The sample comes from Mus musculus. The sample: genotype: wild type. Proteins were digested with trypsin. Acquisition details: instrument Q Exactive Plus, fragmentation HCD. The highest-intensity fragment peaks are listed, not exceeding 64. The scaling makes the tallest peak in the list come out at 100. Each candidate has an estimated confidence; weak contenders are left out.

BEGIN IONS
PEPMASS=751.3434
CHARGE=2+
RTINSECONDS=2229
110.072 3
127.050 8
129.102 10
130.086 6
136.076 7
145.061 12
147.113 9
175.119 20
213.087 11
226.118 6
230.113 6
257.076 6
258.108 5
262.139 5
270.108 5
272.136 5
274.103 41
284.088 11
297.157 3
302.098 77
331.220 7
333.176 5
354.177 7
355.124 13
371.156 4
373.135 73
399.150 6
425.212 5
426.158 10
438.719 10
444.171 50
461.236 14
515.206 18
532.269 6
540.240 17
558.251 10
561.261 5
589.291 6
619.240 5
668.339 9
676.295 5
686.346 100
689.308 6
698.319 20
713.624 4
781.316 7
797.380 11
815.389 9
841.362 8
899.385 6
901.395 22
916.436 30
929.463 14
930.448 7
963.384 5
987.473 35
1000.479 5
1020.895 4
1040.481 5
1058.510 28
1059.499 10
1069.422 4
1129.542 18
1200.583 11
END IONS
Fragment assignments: 147.113 (y(1) +K), 262.139 (y(2) +D), 333.176 (y(3) +A), 461.236 (y(5) +GA), 532.269 (y(6) +A), 589.291 (y(7) +G), 686.346 (y(8) +P), 815.389 (y(9) +E), 916.436 (y(10) +T), 987.473 (y(11) +A), 1058.510 (y(12) +A), 1129.542 (y(13) +A), 1200.583 (y(14) +A), 302.098 (b(2) +(+57.02)-DE), 373.135 (b(3) +A), 444.171 (b(4) +A), 515.206 (b(5) +A), 129.102 (y(1)-H2O), 130.086 (y(1)-NH3), 668.339 (y(8)-H2O), 797.380 (y(9)-H2O), 284.088 (b(2)-H2O), 355.124 (b(3)-H2O), 426.158 (b(4)-H2O), 145.061 (a(1)), 274.103 (a(2)), 226.118 (int. PGA), 258.108 (int. AAD), 354.177 (int. PGAGA), 425.212 (int. PGAGAA)
ID: (+57.02)-DEAAAATEPGAGAADK
Confidence in the match: 65%
Alternatives: DE(+57.02)AAAATEPGAGAADK (5%)
Precursor neutral mass: 1500.672 Da